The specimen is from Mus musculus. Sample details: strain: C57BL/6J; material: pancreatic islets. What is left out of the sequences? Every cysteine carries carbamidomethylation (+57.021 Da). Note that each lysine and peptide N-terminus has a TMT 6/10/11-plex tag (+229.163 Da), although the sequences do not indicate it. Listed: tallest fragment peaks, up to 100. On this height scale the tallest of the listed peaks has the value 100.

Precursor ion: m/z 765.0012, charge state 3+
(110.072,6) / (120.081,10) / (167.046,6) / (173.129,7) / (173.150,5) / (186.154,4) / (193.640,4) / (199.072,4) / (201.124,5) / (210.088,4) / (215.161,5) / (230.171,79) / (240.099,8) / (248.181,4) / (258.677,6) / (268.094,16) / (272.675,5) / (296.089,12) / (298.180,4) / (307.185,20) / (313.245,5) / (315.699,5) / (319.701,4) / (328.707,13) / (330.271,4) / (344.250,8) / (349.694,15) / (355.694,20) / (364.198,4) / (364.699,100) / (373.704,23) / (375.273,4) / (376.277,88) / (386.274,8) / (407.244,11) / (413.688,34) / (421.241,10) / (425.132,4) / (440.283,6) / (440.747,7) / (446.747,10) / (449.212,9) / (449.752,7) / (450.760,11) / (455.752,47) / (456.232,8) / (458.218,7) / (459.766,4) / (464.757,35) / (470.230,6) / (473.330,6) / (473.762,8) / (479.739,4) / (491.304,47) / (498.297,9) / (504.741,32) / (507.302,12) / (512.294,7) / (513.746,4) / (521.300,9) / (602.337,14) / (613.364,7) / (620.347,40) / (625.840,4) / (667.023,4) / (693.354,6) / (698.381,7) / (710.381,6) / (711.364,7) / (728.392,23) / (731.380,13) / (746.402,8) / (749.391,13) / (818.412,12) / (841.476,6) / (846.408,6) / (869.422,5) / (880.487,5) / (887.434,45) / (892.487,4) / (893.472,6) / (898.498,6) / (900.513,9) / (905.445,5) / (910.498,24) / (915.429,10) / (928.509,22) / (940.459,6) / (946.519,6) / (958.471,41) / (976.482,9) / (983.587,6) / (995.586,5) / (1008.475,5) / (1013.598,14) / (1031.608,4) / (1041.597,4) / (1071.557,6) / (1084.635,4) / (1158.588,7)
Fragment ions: y1 (376.277) | y2 (491.304) | y3 (620.347) | y4 (749.391) | b1 (386.274) | b1++ (193.640) | b3++ (272.675) | b5++ (413.688) | b6++ (470.230) | b7++ (513.746) | y3-H2O (602.337) | y4-H2O (731.380) | y5-H3PO4 (818.412) | b2-NH3 (440.283) | b4-H3PO4 (613.364) | b4-H3PO4++ (307.185) | b5-H3PO4 (728.392) | b5-H3PO4++ (364.699) | b6-H3PO4 (841.476) | b6-H3PO4++ (421.241) | b7-H3PO4 (928.509) | b7-H2O (1008.475) | b7-H3PO4++ (464.757) | b7-H2O++ (504.741) | b8-H3PO4 (1041.597) | b8-H3PO4++ (521.300) | int(LS-CO) (173.129) | int(LS) (201.124) | intact tag (230.171)
Rank 1: RASS[Phospho]DLSIAS[Phospho]S[Phospho]EEDK (90%)
PTMs: phosphorylation on S4, phosphorylation on S10 and phosphorylation on S11 | Theoretical neutral mass: 2291.9731 Da | Error: +3.8 ppm | Backbone bonds with an ion: 9 of 14 | Protein match: STE20-like serine/threonine-protein kinase (Slk, O54988) | Protein's organism: Mus musculus | Precursor neutral mass: 2291.982 Da | Order not fixed by the main ion series: A2-S3, S4-D5, I8-S11